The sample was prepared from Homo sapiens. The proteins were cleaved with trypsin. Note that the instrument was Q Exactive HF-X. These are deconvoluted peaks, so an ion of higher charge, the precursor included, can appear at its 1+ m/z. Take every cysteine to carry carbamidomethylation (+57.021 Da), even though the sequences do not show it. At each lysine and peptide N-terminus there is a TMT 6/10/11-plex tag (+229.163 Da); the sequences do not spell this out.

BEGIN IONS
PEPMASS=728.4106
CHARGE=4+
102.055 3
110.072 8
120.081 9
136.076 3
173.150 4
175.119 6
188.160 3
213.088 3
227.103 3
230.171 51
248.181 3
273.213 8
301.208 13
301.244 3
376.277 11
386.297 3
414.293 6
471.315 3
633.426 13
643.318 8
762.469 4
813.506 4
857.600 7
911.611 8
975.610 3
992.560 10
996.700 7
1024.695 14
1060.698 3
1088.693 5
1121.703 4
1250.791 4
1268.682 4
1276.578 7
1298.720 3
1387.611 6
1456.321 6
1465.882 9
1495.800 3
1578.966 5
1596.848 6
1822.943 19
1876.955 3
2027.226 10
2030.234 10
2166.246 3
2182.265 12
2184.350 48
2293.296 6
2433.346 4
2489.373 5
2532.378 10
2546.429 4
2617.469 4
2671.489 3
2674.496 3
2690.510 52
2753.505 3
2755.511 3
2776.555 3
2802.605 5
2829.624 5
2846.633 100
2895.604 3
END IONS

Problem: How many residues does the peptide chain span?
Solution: Peptide length = 19 residues.

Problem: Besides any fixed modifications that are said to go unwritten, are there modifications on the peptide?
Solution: Yes, list oxidation on M4.

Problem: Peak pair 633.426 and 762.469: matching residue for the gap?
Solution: A gap of 129.043 fits glutamate (E), residue mass 129.043.

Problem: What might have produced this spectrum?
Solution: ALGM[+15.9949]KLPETNLFETEETRK
Probability: 99%
Alternative assignments: none close

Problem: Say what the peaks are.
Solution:
mz,ion
230.171,cleaved tag
1822.943,y13
1024.695,b6-64
301.208,b1
633.426,y3
376.277,y1
992.560,y6
120.081,immonium F
1465.882,b10-64
911.611,b5-64
273.213,a1
414.293,b2
1596.848,y11
2293.296,y15
1088.693,b6
1578.966,b11-64
762.469,y4
1250.791,b8-64
2546.429,y18-64
2433.346,y17-64
1268.682,y8
386.297,a2
102.055,immonium E
1495.800,y10
975.610,b5
1060.698,a6
471.315,b3

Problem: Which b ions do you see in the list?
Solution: b1, b2, b3, b5 and b6.